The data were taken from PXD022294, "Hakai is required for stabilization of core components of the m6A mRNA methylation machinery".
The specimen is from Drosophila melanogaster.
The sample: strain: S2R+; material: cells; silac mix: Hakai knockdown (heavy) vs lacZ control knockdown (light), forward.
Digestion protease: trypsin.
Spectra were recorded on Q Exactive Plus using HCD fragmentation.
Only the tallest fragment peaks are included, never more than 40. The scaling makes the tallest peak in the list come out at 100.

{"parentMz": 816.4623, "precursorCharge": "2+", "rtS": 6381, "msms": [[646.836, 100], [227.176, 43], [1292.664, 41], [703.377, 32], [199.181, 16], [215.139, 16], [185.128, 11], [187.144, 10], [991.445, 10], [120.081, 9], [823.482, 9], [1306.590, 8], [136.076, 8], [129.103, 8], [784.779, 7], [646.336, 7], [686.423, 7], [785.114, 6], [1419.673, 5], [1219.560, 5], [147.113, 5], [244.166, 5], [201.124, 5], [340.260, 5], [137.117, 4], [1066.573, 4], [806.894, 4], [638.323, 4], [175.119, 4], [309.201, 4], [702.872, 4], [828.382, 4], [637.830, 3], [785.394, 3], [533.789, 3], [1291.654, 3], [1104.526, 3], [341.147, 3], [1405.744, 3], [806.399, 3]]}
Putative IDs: {"LLLPENEHGAFLIR[Label:13C(6)15N(4)]": "90%"}
Modifications: a heavy SILAC label on R14
Formula: C69[13C]6H120N16[15N]4O20
Monoisotopic mass: 1630.9070 Da
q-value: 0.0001
Protein: Tyrosine-protein kinase Src42A (Src42A, Q9V9J3)
Protein's organism: Drosophila melanogaster
Neutral mass: 1630.910 Da
Fragment matches: 185.128: y1; 686.423: y6; 823.482: y7; 1066.573: y9; 533.789: y9 2+; 1292.664: y11; 646.836: y11 2+; 1405.744: y12; 703.377: y12 2+; 227.176: b2; 340.260: b3; 637.830: y11-H2O 2+; 638.323: y11-NH3 2+; 199.181: a2; 341.147: int. PEN; 120.081: imm(F)